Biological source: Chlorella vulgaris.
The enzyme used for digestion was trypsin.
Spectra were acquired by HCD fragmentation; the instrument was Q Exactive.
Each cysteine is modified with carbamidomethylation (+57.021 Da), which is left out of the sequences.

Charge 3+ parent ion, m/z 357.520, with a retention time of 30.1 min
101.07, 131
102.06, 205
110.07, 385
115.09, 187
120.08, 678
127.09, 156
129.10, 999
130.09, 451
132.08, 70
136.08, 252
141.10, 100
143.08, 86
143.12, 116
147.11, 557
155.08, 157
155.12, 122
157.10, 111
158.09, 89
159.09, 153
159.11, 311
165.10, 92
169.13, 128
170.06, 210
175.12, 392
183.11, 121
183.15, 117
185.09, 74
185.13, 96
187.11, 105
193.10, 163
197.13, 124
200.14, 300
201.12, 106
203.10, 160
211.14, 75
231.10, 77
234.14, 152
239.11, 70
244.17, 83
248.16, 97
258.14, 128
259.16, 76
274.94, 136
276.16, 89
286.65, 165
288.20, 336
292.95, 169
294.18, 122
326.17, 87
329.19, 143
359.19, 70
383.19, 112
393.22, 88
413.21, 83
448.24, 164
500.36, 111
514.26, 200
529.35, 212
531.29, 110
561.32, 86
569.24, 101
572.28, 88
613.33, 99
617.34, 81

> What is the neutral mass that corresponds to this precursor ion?
1069.538 Da, which is the difference m/z − 1.00728 multiplied by 3.

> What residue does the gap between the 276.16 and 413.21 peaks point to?
The residue matching the gap of 137.05 is histidine (H), residue mass 137.06.

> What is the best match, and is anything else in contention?
NLTEVTHEK [99%]

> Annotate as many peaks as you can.
y1-18 (129.10); y1 (147.11); y1-17 (130.09); immonium H (110.07); a2 (200.14); immonium E (102.06); y4 (514.26); y2-18 (258.14); y5 (613.33); y2 (276.16); y3 (413.21)

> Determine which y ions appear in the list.
y1, y2, y3, y4 and y5.